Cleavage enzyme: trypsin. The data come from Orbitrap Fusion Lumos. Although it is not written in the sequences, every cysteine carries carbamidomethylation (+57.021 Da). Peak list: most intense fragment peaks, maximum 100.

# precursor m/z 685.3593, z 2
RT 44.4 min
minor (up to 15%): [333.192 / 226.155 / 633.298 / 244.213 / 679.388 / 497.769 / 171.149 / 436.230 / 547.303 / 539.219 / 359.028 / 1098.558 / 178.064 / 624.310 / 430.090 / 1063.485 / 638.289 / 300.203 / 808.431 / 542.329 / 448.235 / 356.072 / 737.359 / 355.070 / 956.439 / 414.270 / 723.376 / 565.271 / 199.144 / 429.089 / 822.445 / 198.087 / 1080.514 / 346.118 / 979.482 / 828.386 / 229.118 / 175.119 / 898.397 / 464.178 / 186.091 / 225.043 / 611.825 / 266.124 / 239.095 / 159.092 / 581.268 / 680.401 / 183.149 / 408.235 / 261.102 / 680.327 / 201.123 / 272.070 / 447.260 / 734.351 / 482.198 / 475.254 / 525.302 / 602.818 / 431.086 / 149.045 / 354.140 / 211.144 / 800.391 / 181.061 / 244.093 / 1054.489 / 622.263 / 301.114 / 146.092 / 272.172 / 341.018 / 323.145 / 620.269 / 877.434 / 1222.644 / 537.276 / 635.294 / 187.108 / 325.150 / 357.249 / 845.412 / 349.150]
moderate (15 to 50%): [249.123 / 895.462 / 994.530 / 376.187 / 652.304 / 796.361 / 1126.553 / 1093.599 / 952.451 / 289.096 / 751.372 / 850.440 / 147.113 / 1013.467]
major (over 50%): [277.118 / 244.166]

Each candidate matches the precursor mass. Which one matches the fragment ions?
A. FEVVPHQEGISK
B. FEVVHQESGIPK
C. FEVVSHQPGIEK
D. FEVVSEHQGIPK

D. In terms of matched b and y ions, the counts are 12 for A, 18 for B, 13 for C and 22 for D.

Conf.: near certain
Ions assigned:
277.118,b2
244.166,y2
249.123,a2
895.462,y8
994.530,y9
376.187,b3
1126.553,b10
1093.599,y10
147.113,y1
1013.467,b9
226.155,y2-H2O
679.388,y6
497.769,y9^2+
171.149,internal-VV-CO
436.230,internal-HQGI
547.303,y10^2+
1098.558,a10
808.431,y7
542.329,y5
448.235,y8^2+
956.439,b8
414.270,y4
199.144,internal-VV
828.386,b7
229.118,internal-EV
611.825,y11^2+
266.124,internal-HQ
183.149,internal-IP-CO
201.123,internal-EV-CO
447.260,a4
482.198,internal-SEHQ
475.254,b4
525.302,y5-NH3
602.818,y11-H2O^2+
354.140,internal-SEH
211.144,internal-IP
800.391,a7
323.145,internal-HQG
1222.644,y11
187.108,internal-VS
357.249,y3